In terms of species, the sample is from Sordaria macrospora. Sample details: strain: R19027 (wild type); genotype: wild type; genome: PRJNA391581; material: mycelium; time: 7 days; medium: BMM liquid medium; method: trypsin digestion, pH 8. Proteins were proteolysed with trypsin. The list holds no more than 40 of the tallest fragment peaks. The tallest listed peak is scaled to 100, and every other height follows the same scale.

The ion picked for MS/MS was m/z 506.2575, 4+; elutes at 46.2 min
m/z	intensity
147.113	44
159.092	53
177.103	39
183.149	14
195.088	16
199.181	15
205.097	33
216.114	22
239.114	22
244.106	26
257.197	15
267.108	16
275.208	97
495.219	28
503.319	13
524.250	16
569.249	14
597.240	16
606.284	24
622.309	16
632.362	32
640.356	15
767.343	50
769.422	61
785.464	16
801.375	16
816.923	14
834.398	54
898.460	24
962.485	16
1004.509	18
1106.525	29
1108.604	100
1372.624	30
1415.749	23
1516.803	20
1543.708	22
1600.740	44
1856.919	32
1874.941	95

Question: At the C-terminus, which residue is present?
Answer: K, lysine.

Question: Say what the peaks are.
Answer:
147.11 → y(1)
159.09 → imm W
177.10 → a(2)
195.09 → internal-HG
205.10 → b(2)
216.11 → internal-GW-CO
239.11 → internal-TH
244.11 → internal-GW
257.20 → y(2)-H2O
267.11 → internal-EH
275.21 → y(2)
495.22 → internal-HEID
503.32 → y(4)
606.28 → internal-PIEHE
632.36 → y(5)
769.42 → y(6)
898.46 → y(7)
1108.60 → y(9)
1516.80 → y(13)
1856.92 → y(16)-H2O
1874.94 → y(16)

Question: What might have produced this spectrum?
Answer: {"FGWDTHGLPIEHEIDKK": "near certain"}

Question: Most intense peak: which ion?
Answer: You are looking at y(9) at m/z 1108.604, which corresponds to the last 9 residues (PIEHEIDKK), charge 1+.

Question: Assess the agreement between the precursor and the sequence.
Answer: Theory gives m/z 506.2574; the error is then +0.1 ppm.

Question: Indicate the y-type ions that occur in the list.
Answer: y1, y2, y4, y5, y6, y7, y9, y13 and y16.

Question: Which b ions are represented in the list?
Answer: b2.